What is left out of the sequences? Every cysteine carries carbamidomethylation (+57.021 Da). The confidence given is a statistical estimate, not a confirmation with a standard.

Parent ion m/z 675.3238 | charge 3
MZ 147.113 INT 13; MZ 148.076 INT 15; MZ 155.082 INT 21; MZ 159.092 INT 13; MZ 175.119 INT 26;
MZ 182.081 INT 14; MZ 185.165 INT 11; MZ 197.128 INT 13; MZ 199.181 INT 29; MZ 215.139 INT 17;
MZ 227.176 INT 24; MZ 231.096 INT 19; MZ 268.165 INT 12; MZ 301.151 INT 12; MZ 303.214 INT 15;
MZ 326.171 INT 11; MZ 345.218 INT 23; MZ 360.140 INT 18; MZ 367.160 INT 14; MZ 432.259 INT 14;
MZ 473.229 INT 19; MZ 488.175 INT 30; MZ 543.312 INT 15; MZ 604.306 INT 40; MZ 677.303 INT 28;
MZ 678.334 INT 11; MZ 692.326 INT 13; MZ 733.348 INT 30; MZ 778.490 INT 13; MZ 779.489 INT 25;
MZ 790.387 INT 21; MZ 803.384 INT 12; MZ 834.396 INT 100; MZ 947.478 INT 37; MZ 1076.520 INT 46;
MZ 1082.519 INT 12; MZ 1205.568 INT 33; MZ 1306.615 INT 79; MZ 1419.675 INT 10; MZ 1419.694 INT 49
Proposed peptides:
- FENS[Formyl]VITEEITEGDEKR: 0.45
- [Formyl]-FENSVITEEITEGDEKR: 0.35
- anything else: 0.20
Neutral mass: 2022.950 Da
Ion assignments, assuming the first: y1 (175.12), y2 (303.21), y3 (432.26), y5 (604.31), y6 (733.35), y7 (834.40), y8 (947.48), y9 (1076.52), y10 (1205.57), y11 (1306.62), y12 (1419.69), b4-H2O (488.18), internal-IT-H2O (197.13), internal-IT (215.14), internal-TE (231.10), internal-TEE (360.14)

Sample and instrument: The sample under study is from Sordaria macrospora. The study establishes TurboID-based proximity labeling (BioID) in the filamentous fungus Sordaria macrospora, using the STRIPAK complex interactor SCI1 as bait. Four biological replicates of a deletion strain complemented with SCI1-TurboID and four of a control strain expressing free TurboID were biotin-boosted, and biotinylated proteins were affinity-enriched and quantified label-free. The sample: material: mycelium; medium: Sordaria Westergaard's medium with 50 nM biotin and 40 mg/L arginine; time: 4 days growth; treatment: biotin boost 10 µM, 30 min; extract: biotin affinity purification (Strep-Tactin). The digesting enzyme was trypsin. The mass spectrometer used for acquisition was Q Exactive HF. Charge deconvolution was applied to those fragments whose charge was readable.